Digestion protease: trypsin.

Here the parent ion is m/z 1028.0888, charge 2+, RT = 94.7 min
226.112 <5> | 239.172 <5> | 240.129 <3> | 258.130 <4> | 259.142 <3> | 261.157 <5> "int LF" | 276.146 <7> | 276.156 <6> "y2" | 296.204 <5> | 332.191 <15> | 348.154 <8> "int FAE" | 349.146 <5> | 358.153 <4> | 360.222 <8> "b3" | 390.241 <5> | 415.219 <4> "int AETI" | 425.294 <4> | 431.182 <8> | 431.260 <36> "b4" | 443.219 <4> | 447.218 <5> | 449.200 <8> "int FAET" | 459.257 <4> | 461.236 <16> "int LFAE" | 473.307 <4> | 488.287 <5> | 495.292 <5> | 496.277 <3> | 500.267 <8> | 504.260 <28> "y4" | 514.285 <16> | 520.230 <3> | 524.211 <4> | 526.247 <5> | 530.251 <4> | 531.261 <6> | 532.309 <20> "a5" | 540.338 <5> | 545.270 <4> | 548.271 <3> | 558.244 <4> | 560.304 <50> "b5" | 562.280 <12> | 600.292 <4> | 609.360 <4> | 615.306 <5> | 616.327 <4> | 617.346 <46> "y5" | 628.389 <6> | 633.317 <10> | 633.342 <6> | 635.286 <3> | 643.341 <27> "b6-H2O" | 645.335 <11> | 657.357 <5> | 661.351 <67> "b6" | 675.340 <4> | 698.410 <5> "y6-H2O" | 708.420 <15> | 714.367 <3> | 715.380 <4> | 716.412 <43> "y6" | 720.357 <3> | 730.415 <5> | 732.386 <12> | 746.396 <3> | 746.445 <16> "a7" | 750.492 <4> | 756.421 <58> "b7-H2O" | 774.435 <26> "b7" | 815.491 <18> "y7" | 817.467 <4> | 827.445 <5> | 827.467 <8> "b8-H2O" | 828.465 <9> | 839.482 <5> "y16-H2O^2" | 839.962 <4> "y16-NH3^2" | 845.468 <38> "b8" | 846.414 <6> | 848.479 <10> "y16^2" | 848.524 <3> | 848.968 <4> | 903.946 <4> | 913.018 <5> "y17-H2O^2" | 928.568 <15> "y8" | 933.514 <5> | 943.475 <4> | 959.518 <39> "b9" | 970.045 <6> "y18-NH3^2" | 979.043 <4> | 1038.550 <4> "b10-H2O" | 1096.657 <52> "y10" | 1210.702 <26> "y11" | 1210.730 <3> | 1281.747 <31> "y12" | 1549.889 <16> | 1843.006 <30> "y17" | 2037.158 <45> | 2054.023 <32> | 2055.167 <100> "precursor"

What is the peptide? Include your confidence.
VLFAETIANPALVVLDIEK
Estimated confidence: 99%
Other candidates: none in contention